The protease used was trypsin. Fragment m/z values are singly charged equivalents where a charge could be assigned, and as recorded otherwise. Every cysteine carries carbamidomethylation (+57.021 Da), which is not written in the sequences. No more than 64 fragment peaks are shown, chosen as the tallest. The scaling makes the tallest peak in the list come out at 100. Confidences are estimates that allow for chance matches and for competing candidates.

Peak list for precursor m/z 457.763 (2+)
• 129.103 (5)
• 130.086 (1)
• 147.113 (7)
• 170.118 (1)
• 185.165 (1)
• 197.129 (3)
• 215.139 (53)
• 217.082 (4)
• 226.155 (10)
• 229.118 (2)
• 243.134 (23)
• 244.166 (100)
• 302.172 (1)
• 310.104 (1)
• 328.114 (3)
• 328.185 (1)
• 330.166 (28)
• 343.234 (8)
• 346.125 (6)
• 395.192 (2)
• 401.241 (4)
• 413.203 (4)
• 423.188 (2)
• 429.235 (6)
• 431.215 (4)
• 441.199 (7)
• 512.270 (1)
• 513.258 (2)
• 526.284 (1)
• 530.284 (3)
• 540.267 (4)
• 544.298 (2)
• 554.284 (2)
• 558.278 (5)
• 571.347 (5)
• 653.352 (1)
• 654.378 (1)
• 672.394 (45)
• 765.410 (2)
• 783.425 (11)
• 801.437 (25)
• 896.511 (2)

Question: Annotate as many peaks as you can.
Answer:
147.113,y1 +K
244.166,y2 +P
343.234,y3 +V
571.347,y5 +DL
672.394,y6 +T
801.437,y7 +E
243.134,b2 +LE
129.103,y1-H2O
130.086,y1-NH3
226.155,y2-H2O
654.378,y6-H2O
328.185,y6-NH3(2+)
783.425,y7-H2O
441.199,b4-H2O
554.284,b5-H2O
653.352,b6-H2O
215.139,a2
197.129,VP internal
217.082,TD internal
229.118,DL internal
328.114,ETD-H2O internal
330.166,TDL internal
346.125,ETD internal
429.235,TDLV internal

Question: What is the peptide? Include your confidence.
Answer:
1. LETDLVPK (prob. 99%)

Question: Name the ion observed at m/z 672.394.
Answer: Identity of m/z 672.394: y6 - the last 6 residues (TDLVPK), charge 1+.

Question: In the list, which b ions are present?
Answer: b2.

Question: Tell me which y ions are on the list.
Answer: y1, y2, y3, y5, y6 and y7.

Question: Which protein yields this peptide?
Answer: Peptidyl-prolyl cis-trans isomerase (LOC118278536, A0A9R0DHY8, Spodoptera frugiperda), residues 51 to 58; the same sequence is also encoded elsewhere (other genes: 2).